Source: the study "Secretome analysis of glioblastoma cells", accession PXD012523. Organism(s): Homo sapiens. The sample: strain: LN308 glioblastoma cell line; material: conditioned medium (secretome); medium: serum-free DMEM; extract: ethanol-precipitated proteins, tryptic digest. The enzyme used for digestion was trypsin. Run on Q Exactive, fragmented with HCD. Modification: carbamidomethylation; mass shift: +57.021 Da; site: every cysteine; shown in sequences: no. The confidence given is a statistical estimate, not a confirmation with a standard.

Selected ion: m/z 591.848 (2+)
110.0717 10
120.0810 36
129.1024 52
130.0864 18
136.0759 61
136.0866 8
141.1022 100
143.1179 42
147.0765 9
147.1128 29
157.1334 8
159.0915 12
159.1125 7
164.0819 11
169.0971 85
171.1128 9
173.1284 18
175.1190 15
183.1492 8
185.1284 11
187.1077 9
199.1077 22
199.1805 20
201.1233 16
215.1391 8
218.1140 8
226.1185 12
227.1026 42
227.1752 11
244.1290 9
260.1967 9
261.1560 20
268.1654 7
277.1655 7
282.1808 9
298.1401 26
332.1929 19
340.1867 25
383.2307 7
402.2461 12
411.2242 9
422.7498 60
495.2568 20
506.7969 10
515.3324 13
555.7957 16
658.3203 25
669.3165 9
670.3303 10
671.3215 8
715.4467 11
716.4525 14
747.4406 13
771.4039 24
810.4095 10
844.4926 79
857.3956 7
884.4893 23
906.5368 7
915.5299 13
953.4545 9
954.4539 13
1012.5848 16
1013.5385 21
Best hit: GIPAPSLTWLK
Confidence: 99%
Chemical formula: C57H91N13O14
Bond coverage: 6 of 10
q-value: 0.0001
Organism: Homo sapiens
Neutral mass: 1181.681 Da
Fragment assignments:
129.10	y1-H2O
130.09	y1-NH3
143.12	a2
147.11	y1
159.09	immonium W
171.11	b2
260.20	y2
268.17	b3
282.18	internal IPA
422.75	y7^2+
506.80	y9^2+
747.44	y6
844.49	y7
915.53	y8
1012.58	y9